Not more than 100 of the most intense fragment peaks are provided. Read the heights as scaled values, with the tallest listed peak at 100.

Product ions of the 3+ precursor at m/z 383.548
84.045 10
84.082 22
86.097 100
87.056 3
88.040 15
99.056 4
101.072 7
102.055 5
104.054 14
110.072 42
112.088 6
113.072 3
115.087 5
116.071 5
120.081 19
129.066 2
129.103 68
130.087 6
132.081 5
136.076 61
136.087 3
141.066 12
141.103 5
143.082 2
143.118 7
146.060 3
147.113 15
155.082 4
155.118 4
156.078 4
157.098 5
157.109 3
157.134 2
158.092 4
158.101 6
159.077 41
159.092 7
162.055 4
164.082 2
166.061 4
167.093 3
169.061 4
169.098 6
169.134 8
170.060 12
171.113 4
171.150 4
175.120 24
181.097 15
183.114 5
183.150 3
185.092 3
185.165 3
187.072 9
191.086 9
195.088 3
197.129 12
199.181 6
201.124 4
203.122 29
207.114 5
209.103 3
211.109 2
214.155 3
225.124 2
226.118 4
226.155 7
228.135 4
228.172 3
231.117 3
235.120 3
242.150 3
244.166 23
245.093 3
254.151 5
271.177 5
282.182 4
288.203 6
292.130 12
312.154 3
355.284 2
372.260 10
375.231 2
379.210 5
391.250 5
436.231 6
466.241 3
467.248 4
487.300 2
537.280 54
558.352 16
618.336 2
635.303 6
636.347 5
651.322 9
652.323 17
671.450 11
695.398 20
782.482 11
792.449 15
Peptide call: DAYQLSVKPK
P(correct): 0.99
Alternative assignments: none
Modifications: none; Matched intensity: 42%; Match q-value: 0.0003; Organism: Streptomyces rimosus; Measured neutral mass: 1147.622 Da
Matched peaks:
86.097 → Imm-L/I
129.103 → y1-H2O
136.076 → Imm-Y
159.077 → a2
244.166 → y2
84.082 → Imm-K-NH3
147.113 → y1
88.040 → a1
671.450 → y6
782.482 → y7-NH3
84.045 → Imm-Q-NH3
372.260 → y3
187.072 → b2
226.155 → y2-H2O
101.072 → Imm-Q
130.087 → y1-NH3
391.250 → y7-H2O^2
169.061 → b2-H2O

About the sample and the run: Species of origin: Streptomyces rimosus subsp. rimosus. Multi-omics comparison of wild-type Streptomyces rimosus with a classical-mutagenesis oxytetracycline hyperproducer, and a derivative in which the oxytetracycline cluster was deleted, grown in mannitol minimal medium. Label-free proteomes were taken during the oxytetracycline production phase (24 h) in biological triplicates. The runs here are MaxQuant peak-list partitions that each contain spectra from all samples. The protease here was trypsin. Recorded on Q Exactive HF. Where isotope peaks gave a fragment's charge, it was converted to its singly charged m/z.